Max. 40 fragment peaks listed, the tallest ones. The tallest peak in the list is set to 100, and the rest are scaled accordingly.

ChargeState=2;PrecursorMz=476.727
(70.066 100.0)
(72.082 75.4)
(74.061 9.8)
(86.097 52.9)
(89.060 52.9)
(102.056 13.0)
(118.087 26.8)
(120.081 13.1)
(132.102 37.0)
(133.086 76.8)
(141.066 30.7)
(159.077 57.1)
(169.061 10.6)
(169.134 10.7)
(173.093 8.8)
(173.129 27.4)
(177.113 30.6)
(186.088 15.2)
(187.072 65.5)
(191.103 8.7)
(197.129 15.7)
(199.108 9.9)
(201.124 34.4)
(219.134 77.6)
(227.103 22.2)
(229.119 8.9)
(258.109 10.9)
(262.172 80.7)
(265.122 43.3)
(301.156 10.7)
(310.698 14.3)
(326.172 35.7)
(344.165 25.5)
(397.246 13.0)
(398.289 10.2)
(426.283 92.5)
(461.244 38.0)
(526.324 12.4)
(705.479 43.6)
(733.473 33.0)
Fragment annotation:
m/z 70.066: P immonium
m/z 72.082: V immonium
m/z 102.056: E immonium
m/z 118.087: y1
m/z 120.081: F immonium
m/z 159.077: a2
m/z 169.061: b2-H2O
m/z 187.072: b2
m/z 201.124: y2-CH4SO
m/z 258.109: b3
m/z 265.122: y2
m/z 344.165: PVM(+15.99) internal
m/z 397.246: y4-CH4SO
m/z 461.244: y4
Proposed peptides:
1) GEASFPVM(+15.99)V [very strong]
Formula: C42H65N9O14S; Intensity explained: 39%; Backbone bonds with an ion: 5 of 8; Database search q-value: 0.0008; Source protein: TRPM8 channel-associated factor 1 (TCAF1, Q9Y4C2); Location: 33-41; Protein's organism: Homo sapiens

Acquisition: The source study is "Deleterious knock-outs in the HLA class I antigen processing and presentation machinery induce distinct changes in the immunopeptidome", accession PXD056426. Organism(s): Homo sapiens. Conditions of this sample: strain: HAP1; material: cultured cells; extract: HLA class I immunopeptides (W6/32 immunoprecipitation). Protease: none. Spectra were recorded on Q Exactive HF using HCD fragmentation.